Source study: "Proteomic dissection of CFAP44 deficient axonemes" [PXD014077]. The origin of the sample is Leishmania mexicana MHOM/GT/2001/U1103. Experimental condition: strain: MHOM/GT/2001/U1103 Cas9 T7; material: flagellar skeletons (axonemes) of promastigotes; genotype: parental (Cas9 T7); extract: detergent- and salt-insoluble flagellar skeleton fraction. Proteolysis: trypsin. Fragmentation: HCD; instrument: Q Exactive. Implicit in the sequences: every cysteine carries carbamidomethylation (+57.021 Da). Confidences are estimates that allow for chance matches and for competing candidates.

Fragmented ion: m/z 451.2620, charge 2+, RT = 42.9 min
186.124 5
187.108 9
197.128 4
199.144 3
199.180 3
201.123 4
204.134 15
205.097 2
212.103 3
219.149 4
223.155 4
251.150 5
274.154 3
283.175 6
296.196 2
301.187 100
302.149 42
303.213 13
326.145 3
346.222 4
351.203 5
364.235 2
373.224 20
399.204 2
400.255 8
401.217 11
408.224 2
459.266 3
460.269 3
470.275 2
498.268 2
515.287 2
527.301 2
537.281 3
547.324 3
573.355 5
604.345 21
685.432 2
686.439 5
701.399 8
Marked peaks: 204.134 y2 | 301.187 y3 | 400.255 y4 | 547.324 y5 | 604.345 y6 | 701.399 y7 | 351.203 y7^2 | 201.123 b2 | 186.124 y2-H2O | 187.108 y2-NH3 | 283.175 y3-H2O | 197.128 internal VP | 205.097 internal GF | 302.149 internal PGF | 401.217 internal PGFV | 498.268 internal PGFVP
Possible identities: {"SLPGFVPGK": "99%"}
Formula: C43H68N10O11
Theoretical neutral mass: 900.5069 Da
Explained intensity: 71%
Bond coverage: 6 of 8
Neutral mass: 900.509 Da
Residues the ladder does not order: S1-L2, G8-K9